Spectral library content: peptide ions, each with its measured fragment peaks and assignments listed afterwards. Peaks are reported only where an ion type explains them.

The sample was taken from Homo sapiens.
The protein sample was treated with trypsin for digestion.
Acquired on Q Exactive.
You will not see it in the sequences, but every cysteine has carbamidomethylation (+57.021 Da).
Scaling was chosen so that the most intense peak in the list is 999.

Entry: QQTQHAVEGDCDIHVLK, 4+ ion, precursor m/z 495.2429
mz=110.072 | intensity=999 | ann=imm(H);
mz=129.102 | intensity=398 | ann=y1-H2O;
mz=130.086 | intensity=361 | ann=y1-NH3;
mz=133.043 | intensity=181 | ann=imm(C(cam));
mz=143.118 | intensity=193 | ann=int(AV-CO);
mz=147.113 | intensity=564 | ann=y1;
mz=171.112 | intensity=107 | ann=int(AV);
mz=201.124 | intensity=153 | ann=int(VE-CO);
mz=209.103 | intensity=79 | ann=int(HA);
mz=209.139 | intensity=145 | ann=int(HV-CO);
mz=212.102 | intensity=130 | ann=int(QT-H2O);
mz=229.118 | intensity=43 | ann=int(VE);
mz=230.113 | intensity=85 | ann=int(QT);
mz=237.134 | intensity=203 | ann=int(HV);
mz=239.113 | intensity=77 | ann=b2-H2O;
mz=240.097 | intensity=285 | ann=b2-NH3;
mz=251.150 | intensity=118 | ann=int(IH);
mz=260.196 | intensity=387 | ann=y2;
mz=276.064 | intensity=108 | ann=int(DC);
mz=341.146 | intensity=41 | ann=b3-NH3;
mz=350.219 | intensity=218 | ann=int(IHV);
mz=359.266 | intensity=318 | ann=y3;
mz=366.179 | intensity=212 | ann=int(DIH);
mz=438.207 | intensity=61 | ann=int(TQHA);
mz=452.718 | intensity=110 | ann=b8-H2O++;
mz=465.247 | intensity=41 | ann=int(DIHV);
mz=468.221 | intensity=240 | ann=b4-H2O;
mz=593.285 | intensity=51 | ann=y10++;
mz=605.279 | intensity=587 | ann=b5-H2O;
mz=606.266 | intensity=101 | ann=b5-NH3;
mz=609.408 | intensity=455 | ann=y5;
mz=676.314 | intensity=405 | ann=b6-H2O;
mz=677.297 | intensity=170 | ann=b6-NH3;
mz=724.435 | intensity=277 | ann=y6;
mz=746.862 | intensity=82 | ann=y13++;
mz=775.384 | intensity=118 | ann=b7-H2O;
mz=776.377 | intensity=125 | ann=b7-NH3;
mz=884.463 | intensity=222 | ann=y7;
mz=1056.516 | intensity=378 | ann=y9;
mz=1076.476 | intensity=193 | ann=b10-H2O;
mz=1167.551 | intensity=358 | ann=y10-H2O;
mz=1185.552 | intensity=44 | ann=y10;
mz=1351.531 | intensity=303 | ann=b12-H2O;
mz=1813.826 | intensity=129 | ann=b16-H2O
Probability: 99%

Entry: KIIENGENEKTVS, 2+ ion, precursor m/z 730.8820
mz=242.186 | intensity=259 | ann=b2;
mz=337.259 | intensity=153 | ann=b3-H2O;
mz=355.267 | intensity=288 | ann=b3;
mz=434.261 | intensity=147 | ann=y4;
mz=578.305 | intensity=144 | ann=b10++;
mz=581.332 | intensity=203 | ann=b5-NH3;
mz=628.829 | intensity=731 | ann=b11++;
mz=898.466 | intensity=132 | ann=b8;
mz=977.457 | intensity=147 | ann=y9;
mz=1010.475 | intensity=229 | ann=b9-NH3;
mz=1027.506 | intensity=611 | ann=b9;
mz=1155.601 | intensity=545 | ann=b10;
mz=1219.584 | intensity=439 | ann=y11;
mz=1238.638 | intensity=999 | ann=b11-H2O;
mz=1337.704 | intensity=687 | ann=b12-H2O
Probability: 99%

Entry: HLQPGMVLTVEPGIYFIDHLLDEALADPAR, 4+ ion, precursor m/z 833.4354
mz=110.071 | intensity=190 | ann=imm(H);
mz=120.081 | intensity=425 | ann=imm(F);
mz=136.075 | intensity=297 | ann=imm(Y);
mz=143.118 | intensity=106 | ann=int(GI-CO);
mz=155.081 | intensity=170 | ann=int(PG);
mz=158.092 | intensity=107 | ann=y1-NH3;
mz=169.097 | intensity=70 | ann=int(PA);
mz=171.112 | intensity=70 | ann=int(GI);
mz=173.128 | intensity=171 | ann=int(TV-CO);
mz=175.118 | intensity=197 | ann=y1;
mz=185.127 | intensity=74 | ann=int(AL);
mz=197.128 | intensity=133 | ann=int(LT-H2O);
mz=201.123 | intensity=175 | ann=int(TV);
mz=215.138 | intensity=75 | ann=int(LT);
mz=226.118 | intensity=112 | ann=int(QP);
mz=229.116 | intensity=84 | ann=int(VE);
mz=242.149 | intensity=58 | ann=int(LQ);
mz=251.149 | intensity=143 | ann=b2;
mz=268.165 | intensity=131 | ann=int(PGI);
mz=343.208 | intensity=999 | ann=y3;
mz=361.197 | intensity=186 | ann=b3-H2O;
mz=379.205 | intensity=211 | ann=b3;
mz=458.235 | intensity=67 | ann=y4;
mz=529.271 | intensity=145 | ann=y5;
mz=533.281 | intensity=123 | ann=b5;
mz=578.296 | intensity=68 | ann=int(PGIYF);
mz=642.358 | intensity=70 | ann=y6;
mz=664.321 | intensity=389 | ann=b6;
mz=713.394 | intensity=114 | ann=y7;
mz=763.390 | intensity=592 | ann=b7;
mz=842.436 | intensity=152 | ann=y8;
mz=876.472 | intensity=193 | ann=b8;
mz=957.462 | intensity=145 | ann=y9;
mz=959.507 | intensity=541 | ann=b9-H2O;
mz=977.522 | intensity=268 | ann=b9;
mz=1070.547 | intensity=219 | ann=y10;
mz=1076.583 | intensity=63 | ann=b10;
mz=1183.614 | intensity=98 | ann=y11;
mz=1205.627 | intensity=117 | ann=b11;
mz=1284.665 | intensity=62 | ann=y23++;
mz=1320.691 | intensity=172 | ann=y12;
mz=1435.706 | intensity=186 | ann=y13;
mz=1548.804 | intensity=91 | ann=y14;
mz=1858.932 | intensity=111 | ann=y16;
mz=2126.090 | intensity=413 | ann=y19;
mz=2237.134 | intensity=142 | ann=y20-H2O
Probability: 99%

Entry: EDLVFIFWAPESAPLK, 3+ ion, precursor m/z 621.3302
mz=120.081 | intensity=443 | ann=imm(F);
mz=129.102 | intensity=192 | ann=y1-H2O;
mz=130.085 | intensity=52 | ann=y1-NH3;
mz=147.113 | intensity=119 | ann=y1;
mz=159.091 | intensity=549 | ann=imm(W);
mz=169.096 | intensity=26 | ann=int(AP);
mz=183.148 | intensity=47 | ann=int(PL-CO);
mz=185.164 | intensity=25 | ann=int(LV-CO);
mz=199.106 | intensity=48 | ann=int(PE-CO);
mz=201.123 | intensity=23 | ann=int(DL-CO);
mz=211.143 | intensity=61 | ann=int(PL);
mz=213.159 | intensity=18 | ann=int(LV);
mz=217.081 | intensity=19 | ann=a2;
mz=227.066 | intensity=24 | ann=b2-H2O;
mz=227.102 | intensity=63 | ann=int(PE);
mz=229.119 | intensity=24 | ann=int(DL);
mz=233.163 | intensity=101 | ann=int(FI-CO);
mz=245.076 | intensity=132 | ann=b2;
mz=247.143 | intensity=56 | ann=int(VF);
mz=260.197 | intensity=21 | ann=y2;
mz=261.158 | intensity=57 | ann=int(FI);
mz=334.154 | intensity=86 | ann=int(FW);
mz=340.149 | intensity=17 | ann=b3-H2O;
mz=357.249 | intensity=284 | ann=y3;
mz=358.159 | intensity=102 | ann=b3;
mz=360.228 | intensity=25 | ann=int(LVF);
mz=385.170 | intensity=37 | ann=int(APES);
mz=408.226 | intensity=23 | ann=int(FIF);
mz=428.285 | intensity=54 | ann=y4;
mz=439.216 | intensity=100 | ann=b4-H2O;
mz=475.251 | intensity=26 | ann=int(DLVF);
mz=515.319 | intensity=152 | ann=y5;
mz=586.288 | intensity=99 | ann=b5-H2O;
mz=604.297 | intensity=96 | ann=b5;
mz=644.363 | intensity=73 | ann=y6;
mz=699.376 | intensity=17 | ann=b6-H2O;
mz=741.410 | intensity=999 | ann=y7;
mz=812.450 | intensity=184 | ann=y8;
mz=998.535 | intensity=50 | ann=y9
Probability: 99%